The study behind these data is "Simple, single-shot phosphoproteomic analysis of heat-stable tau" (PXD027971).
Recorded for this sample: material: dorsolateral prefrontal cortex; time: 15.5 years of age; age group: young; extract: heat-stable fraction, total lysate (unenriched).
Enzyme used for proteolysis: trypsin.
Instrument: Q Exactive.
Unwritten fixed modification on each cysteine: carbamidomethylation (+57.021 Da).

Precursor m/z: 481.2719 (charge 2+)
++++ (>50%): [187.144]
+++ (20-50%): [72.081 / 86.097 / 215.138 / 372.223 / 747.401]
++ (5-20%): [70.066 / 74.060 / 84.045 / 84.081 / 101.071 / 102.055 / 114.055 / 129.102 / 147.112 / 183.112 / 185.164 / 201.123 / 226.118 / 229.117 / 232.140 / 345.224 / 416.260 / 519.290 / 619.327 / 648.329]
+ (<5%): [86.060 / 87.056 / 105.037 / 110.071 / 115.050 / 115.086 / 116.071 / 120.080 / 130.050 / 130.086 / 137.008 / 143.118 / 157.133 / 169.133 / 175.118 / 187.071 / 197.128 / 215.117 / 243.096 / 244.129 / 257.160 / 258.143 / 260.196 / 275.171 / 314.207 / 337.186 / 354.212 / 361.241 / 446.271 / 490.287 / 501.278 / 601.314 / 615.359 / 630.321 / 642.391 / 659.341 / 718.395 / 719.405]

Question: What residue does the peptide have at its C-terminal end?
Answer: Lysine (K)

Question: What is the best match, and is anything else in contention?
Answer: TLVEFPQK
Estimated probability: 0.99
Alternative assignments: nothing close

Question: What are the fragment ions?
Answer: 70.066 is imm P | 72.081 is imm V | 74.060 is a1 | 84.045 is imm E-H2O | 84.081 is imm K-NH3 | 86.097 is imm L/I | 101.071 is imm Q | 102.055 is imm E | 120.080 is imm F | 129.102 is y1-H2O | 130.086 is y1-NH3 | 147.112 is y1 | 187.144 is a2 | 197.128 is b2-H2O | 201.123 is internal VE-CO | 215.138 is b2 | 226.118 is internal PQ | 229.117 is internal VE | 257.160 is y2-H2O | 258.143 is y2-NH3 | 275.171 is y2 | 314.207 is b3 | 354.212 is y3-H2O | 372.223 is y3 | 501.278 is y4-H2O | 519.290 is y4 | 630.321 is y5-H2O | 648.329 is y5 | 747.401 is y6

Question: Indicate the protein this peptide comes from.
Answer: NADH dehydrogenase [ubiquinone] flavoprotein 3, mitochondrial isoform a (NDUFV3, H9FUU3, Macaca mulatta), residues 120 to 127; it is shared, with other genes numbering 1.

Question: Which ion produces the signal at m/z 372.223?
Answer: m/z 372.223 is labelled y3, which refers to the last 3 residues (PQK), charge 1+.